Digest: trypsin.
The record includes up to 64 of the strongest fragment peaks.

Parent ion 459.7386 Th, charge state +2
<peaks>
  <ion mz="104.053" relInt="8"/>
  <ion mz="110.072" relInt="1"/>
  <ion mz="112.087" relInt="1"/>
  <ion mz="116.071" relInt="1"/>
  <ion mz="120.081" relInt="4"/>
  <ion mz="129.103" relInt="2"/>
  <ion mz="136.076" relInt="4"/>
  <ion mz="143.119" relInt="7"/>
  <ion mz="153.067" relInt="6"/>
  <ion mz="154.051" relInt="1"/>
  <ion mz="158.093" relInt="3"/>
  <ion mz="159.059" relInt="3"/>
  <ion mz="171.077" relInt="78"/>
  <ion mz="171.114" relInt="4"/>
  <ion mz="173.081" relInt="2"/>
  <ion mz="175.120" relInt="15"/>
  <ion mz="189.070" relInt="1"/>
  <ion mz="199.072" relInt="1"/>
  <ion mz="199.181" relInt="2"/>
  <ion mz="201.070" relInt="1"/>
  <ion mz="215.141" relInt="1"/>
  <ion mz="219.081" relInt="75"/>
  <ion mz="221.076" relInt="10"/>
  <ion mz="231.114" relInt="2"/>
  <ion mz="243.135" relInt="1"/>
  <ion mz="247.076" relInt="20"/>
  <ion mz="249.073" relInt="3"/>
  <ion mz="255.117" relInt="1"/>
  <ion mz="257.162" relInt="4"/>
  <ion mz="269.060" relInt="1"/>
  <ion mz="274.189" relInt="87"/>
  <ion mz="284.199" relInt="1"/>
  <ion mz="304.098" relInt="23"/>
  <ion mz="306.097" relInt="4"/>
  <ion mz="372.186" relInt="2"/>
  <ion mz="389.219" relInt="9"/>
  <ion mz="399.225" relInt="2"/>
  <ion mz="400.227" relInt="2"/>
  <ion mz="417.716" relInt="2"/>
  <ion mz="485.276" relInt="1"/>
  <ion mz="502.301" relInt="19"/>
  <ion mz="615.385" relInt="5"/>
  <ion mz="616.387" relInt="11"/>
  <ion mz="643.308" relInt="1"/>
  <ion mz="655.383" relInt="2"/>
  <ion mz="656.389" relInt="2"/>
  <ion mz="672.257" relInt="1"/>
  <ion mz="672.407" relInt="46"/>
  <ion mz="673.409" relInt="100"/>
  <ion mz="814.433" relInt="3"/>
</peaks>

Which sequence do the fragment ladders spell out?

The precursor ion (m/z 459.7386, charge 2+) has a neutral mass of 917.463 Da.

Reading from the C-terminal end, the y series starts at water plus a proton (19.018):
y1 175.120: +156.102 = R
y2 274.189: +99.069 = V
y3 389.219: +115.030 = D
y4 502.301: +113.082 = L/I
y5 615.385: +113.084 = L/I
y6 672.407: +57.022 = G
MH+ - last y ion: 246.06 = a gap that fits C(+45.99) + P, or D + M (order open)

Reading the b ions from the N-terminus, with a proton (1.007) as the start:
b2 247.076: +246.069 = a gap that fits C(+45.99) + P, or D + M (order open)
b3 304.098: +57.022 = G

These steps get as far as <246.069>GLLDVR, leaving the gaps open. I and L are not distinguished.

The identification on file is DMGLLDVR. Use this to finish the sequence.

246.069 Da is DM, whose residues add up to 246.067.
Whole peptide: calculated 917.464 Da, measured 917.463.

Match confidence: 99%
Annotated peaks: imm(M) = 104.053; imm(R-NH3) = 112.087; int(GL-CO) = 143.119; y1-NH3 = 158.093; int(GL) = 171.114; y1 = 175.120; int(MG) = 189.070; a2 = 219.081; b2 = 247.076; y2-NH3 = 257.162; y2 = 274.189; int(GLL) = 284.199; b3 = 304.098; y3-NH3 = 372.186; y3 = 389.219; int(GLLD) = 399.225; y4-NH3 = 485.276; y4 = 502.301; y5 = 615.385; y6-NH3 = 655.383; y6 = 672.407